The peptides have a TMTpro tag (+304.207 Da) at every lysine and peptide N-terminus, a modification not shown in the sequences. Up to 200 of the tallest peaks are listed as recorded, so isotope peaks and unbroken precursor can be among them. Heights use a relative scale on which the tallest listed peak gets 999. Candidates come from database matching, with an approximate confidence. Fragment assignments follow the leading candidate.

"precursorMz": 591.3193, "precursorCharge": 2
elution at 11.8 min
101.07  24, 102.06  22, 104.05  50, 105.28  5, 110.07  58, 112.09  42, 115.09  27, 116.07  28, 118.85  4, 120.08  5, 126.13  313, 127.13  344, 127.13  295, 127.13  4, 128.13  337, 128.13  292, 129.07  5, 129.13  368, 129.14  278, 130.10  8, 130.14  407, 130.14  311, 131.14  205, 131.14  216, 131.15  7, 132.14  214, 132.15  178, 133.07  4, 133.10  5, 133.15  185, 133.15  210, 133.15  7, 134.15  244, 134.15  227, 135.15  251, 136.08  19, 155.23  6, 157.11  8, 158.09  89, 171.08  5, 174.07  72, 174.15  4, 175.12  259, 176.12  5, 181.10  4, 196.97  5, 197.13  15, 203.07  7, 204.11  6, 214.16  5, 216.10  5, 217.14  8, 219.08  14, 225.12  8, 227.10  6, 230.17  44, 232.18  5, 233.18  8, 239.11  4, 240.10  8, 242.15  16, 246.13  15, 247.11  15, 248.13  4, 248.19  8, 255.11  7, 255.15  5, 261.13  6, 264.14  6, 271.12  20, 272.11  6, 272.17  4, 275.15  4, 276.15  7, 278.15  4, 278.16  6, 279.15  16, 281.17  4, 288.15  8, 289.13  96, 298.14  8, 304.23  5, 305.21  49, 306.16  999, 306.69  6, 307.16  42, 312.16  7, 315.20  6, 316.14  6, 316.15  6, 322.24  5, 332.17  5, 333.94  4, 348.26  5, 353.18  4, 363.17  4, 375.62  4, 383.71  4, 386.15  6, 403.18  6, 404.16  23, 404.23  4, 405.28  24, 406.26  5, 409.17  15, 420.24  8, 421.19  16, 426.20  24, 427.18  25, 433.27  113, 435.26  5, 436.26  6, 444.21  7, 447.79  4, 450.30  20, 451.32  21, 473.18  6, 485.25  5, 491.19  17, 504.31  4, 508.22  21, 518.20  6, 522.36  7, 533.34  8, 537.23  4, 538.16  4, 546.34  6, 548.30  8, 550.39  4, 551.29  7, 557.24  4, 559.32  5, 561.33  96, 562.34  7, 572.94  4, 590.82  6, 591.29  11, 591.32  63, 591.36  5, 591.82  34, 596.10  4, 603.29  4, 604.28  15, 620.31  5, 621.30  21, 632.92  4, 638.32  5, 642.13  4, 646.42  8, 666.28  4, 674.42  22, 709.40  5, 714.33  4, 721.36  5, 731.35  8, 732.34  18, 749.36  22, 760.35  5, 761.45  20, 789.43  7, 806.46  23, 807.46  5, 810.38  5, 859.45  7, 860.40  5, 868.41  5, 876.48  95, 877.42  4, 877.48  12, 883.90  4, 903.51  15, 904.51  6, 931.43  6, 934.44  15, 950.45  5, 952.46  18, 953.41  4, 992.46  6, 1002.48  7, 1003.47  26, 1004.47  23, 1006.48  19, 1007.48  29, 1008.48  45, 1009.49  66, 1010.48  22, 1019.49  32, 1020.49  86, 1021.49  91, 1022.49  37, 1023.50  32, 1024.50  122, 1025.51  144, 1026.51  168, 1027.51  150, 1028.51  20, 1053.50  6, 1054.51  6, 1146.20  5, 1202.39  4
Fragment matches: 306.16: y2 | 130.14: reporter | 129.13: reporter | 127.13: reporter | 128.13: reporter | 126.13: reporter | 130.14: reporter | 127.13: reporter | 128.13: reporter | 129.14: reporter | 175.12: y1 | 135.15: reporter | 134.15: reporter | 134.15: reporter | 131.14: reporter | 132.14: reporter | 133.15: reporter | 131.14: reporter | 133.15: reporter | 132.15: reporter | 433.27: b1 | 289.13: y2-17 | 561.33: b2 | 876.48: b5 | 158.09: y1-17 | 591.32: precursor^2 | 104.05: imm M | 305.21: cleaved tag | 307.16: y2+i | 112.09: imm R-17 | 591.82: precursor^2+i | 405.28: a1 | 101.07: imm Q | 404.16: y3-17 | 674.42: b3 | 749.36: y6 | 508.22: y4 | 621.30: y5 | 761.45: b4 | 732.34: y6-17 | 491.19: y4-17 | 242.15: internal QL | 421.19: y3 | 604.28: y5-17 | 877.48: b5+i | 288.15: y2-18 | 731.35: y6-18 | 646.42: a3 | 298.14: internal LSD-18 | 533.34: a2 | 157.11: y1-18 | 444.21: internal QLSD | 131.15: reporter | 133.15: reporter | 562.34: b2+i | 203.07: internal SD | 859.45: b5-17 | 403.18: y3-18 | 316.15: internal LSD | 176.12: y1+i | 214.16: internal QL-28 | 603.29: y5-18 | 127.13: reporter
Ranking: {"QQLSDMR": 0.99}
Modified residues: only the fixed ones; Chemical formula: C42[13C]7H85N13[15N]2O16S; Calculated mass: 1180.6195 Da; Error: +3.8 ppm; Share of listed intensity explained: 77%; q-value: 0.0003; Taxon: Mus musculus; Precursor neutral mass: 1180.624 Da

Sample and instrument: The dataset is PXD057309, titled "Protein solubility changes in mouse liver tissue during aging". Organism: Mus musculus. The study examines how protein solubility changes in mouse liver with age, profiling soluble and insoluble (insolubilome) protein fractions. Liver tissue fractions from mice of different ages were TMT 18-plex labelled, pooled and fractionated, so each run holds all conditions. Sample conditions: run type: fraction series; material: liver; fraction: 22. The proteins had been digested by trypsin. Note that the data were acquired on Orbitrap Exploris 480 with HCD fragmentation.